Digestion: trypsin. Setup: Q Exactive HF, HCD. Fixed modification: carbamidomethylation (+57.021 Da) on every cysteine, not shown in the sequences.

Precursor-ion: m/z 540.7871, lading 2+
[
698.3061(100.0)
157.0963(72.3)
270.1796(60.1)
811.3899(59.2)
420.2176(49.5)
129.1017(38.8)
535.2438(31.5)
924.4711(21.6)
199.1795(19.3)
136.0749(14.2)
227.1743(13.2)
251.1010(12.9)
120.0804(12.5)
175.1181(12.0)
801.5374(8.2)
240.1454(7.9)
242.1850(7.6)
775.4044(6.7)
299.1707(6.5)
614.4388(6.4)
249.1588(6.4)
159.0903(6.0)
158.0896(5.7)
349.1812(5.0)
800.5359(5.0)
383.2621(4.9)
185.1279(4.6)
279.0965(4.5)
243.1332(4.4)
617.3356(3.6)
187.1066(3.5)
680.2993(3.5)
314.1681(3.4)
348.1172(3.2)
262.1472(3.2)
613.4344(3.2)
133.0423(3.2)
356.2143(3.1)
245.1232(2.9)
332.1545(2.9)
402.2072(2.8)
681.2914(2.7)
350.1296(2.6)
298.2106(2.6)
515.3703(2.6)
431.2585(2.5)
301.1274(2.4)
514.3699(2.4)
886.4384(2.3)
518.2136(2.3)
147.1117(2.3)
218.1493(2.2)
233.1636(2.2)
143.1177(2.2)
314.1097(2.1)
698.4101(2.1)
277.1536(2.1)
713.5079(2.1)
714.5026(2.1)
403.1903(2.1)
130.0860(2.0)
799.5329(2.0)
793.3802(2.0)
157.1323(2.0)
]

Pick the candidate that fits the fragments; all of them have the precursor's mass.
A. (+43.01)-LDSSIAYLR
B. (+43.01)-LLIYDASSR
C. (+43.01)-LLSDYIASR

B, namely (+43.01)-LLIYDASSR.

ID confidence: 90%
Annotation: 129.1017: a1, 136.0749: imm(Y), 157.0963: b1, 158.0896: y1-NH3, 175.1181: y1, 199.1795: LI-CO internal, 227.1743: LI internal, 242.1850: a2, 245.1232: y2-NH3, 249.1588: IY-CO internal, 251.1010: YD-CO internal, 262.1472: y2, 270.1796: b2, 277.1536: IY internal, 279.0965: YD internal, 332.1545: y3-NH3, 349.1812: y3, 350.1296: YDA internal, 383.2621: b3, 402.2072: y4-H2O, 403.1903: y4-NH3, 420.2176: y4, 518.2136: y5-NH3, 535.2438: y5, 680.2993: y6-H2O, 698.3061: y6, 793.3802: y7-H2O, 811.3899: y7, 924.4711: y8